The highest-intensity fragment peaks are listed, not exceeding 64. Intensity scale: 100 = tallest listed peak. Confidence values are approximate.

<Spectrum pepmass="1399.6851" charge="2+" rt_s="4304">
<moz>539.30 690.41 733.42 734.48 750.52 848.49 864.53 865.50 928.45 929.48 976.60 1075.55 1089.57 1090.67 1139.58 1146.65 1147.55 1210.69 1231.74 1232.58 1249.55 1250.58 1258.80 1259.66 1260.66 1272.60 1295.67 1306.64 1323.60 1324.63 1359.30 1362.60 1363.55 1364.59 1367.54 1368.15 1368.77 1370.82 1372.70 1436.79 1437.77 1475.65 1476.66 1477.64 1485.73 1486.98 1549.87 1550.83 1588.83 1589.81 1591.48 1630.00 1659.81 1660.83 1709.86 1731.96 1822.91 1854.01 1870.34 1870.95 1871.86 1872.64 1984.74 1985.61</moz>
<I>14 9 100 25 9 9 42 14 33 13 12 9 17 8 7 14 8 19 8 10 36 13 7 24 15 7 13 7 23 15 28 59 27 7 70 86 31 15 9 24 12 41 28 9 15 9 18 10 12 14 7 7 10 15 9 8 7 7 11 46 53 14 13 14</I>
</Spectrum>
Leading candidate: (+304.21)-AYM(+15.99)QNPNAIILC(+57.02)IQDGSVDAER, 0.99
Mods: an iTRAQ 8-plex tag on the N-terminus, oxidation on M3 and carbamidomethylation on C12
Molecular formula: C111[13C]7H192N33[15N]O40S2
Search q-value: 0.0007
Protein match: Dynamin-like GTPase OPA1, mitochondrial (Opa1, Q2TA68)
Precursor neutral mass: 2797.356 Da
What each peak is:
- b2, 539.30
- y7, 733.42
- y7 isotope, 734.48
- y8, 848.49
- b5, 928.45
- b5 isotope, 929.48
- y9, 976.60
- y10, 1089.57
- y10 isotope, 1090.67
- b7, 1139.58
- b8, 1210.69
- y11-H2O, 1231.74
- y11-NH3, 1232.58
- y11, 1249.55
- y11 isotope, 1250.58
- a9, 1295.67
- b9-NH3, 1306.64
- b9, 1323.60
- b9 isotope, 1324.63
- y12, 1362.60
- y12 isotope, 1363.55
- b10, 1436.79
- b10 isotope, 1437.77
- y13, 1475.65
- y13 isotope, 1476.66
- b11, 1549.87
- b11 isotope, 1550.83
- y14, 1588.83
- y14 isotope, 1589.81
- y15, 1659.81
- b12, 1709.86
- b13, 1822.91
- y17-NH3, 1854.01
- y17, 1870.95
- y17 isotope, 1871.86

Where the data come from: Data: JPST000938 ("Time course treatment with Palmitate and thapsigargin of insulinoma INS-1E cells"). The sample was obtained from Rattus rattus. The proteins were cleaved with trypsin. The instrument was LTQ Orbitrap Velos, and the fragmentation method was CID. MS2 resolution: low (0.5 m/z tolerance).